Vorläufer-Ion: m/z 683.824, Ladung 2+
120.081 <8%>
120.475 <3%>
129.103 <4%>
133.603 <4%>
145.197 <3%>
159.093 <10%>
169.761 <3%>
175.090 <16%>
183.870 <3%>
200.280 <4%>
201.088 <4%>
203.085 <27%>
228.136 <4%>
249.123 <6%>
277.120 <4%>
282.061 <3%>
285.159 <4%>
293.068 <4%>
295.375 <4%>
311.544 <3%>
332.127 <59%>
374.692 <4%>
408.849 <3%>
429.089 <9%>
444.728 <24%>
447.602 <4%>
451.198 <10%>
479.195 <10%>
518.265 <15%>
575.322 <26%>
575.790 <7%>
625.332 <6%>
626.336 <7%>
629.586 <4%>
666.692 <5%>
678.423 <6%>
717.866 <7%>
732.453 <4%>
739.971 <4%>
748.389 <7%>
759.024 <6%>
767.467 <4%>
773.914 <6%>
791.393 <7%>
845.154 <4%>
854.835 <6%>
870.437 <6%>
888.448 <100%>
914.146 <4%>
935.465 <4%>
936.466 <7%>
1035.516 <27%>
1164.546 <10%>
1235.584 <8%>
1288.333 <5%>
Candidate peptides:
- MAEFPTDPMLSK | very strong
Calculated mass: 1365.6309 Da
Matched intensity: 65%
From protein: Pre-mRNA-splicing factor ATP-dependent RNA helicase-like protein cdc28 (cdc28, Q10752)
Protein positions: 834-845
Species: Schizosaccharomyces pombe
Precursor neutral mass: 1365.633 Da
What each peak is: 120.08: imm(F) | 129.10: y1-H2O+ | 175.09: a2+ | 201.09: internal AE | 203.09: b2+ | 249.12: internal EF-CO | 277.12: internal EF | 332.13: b3+ | 444.73: y8++ | 451.20: a4+ | 479.20: b4+ | 518.27: y9++ | 575.32: y5+ | 791.39: y7+ | 870.44: y8-H2O+ | 888.45: y8+ | 1035.52: y9+

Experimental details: Origin (species): Schizosaccharomyces pombe. For digestion, trypsin was used. Spectra were recorded on LTQ Orbitrap Elite using HCD fragmentation.